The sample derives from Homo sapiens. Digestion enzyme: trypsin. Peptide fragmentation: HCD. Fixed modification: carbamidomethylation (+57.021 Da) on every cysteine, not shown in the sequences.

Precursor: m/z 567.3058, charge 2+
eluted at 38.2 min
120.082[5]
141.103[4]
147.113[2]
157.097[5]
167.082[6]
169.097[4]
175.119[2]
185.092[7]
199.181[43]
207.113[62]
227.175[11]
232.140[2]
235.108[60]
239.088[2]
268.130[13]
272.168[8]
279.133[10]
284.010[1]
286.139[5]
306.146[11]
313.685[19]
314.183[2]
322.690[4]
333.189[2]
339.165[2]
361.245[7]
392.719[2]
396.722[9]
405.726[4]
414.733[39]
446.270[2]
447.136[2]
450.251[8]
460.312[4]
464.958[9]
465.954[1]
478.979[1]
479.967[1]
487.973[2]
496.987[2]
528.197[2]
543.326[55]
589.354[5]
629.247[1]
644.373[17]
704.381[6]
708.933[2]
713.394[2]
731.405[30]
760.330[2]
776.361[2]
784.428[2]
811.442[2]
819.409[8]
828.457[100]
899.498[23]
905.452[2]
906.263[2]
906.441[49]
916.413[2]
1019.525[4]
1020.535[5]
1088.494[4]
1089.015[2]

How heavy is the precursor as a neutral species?
Neutral mass: 1132.597 Da; formula: (m/z − 1.00728) × 2.

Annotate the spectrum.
[(120.082, "imm(F)"), (141.103, "internal AP-28"), (157.097, "internal PS-28"), (167.082, "internal PS-18"), (169.097, "internal AP"), (175.119, "y1"), (185.092, "internal PS"), (207.113, "a2"), (232.140, "y2"), (235.108, "b2"), (268.130, "internal PST-18"), (272.168, "y5^2"), (286.139, "internal PST"), (306.146, "b3"), (313.685, "y6-18^2"), (322.690, "y6^2"), (333.189, "y3"), (405.726, "y8-18^2"), (414.733, "y8^2"), (446.270, "y4"), (450.251, "y9^2"), (543.326, "y5"), (644.373, "y6"), (713.394, "y7-18"), (731.405, "y7"), (828.457, "y8"), (899.498, "y9")]

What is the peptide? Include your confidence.
SFAPSTPLTGR [90%]

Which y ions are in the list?
y1, y2, y3, y4, y5, y6, y7, y8 and y9.

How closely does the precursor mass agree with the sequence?
Calculated m/z: 567.3011; error: +8.3 ppm.

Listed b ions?
b2 and b3.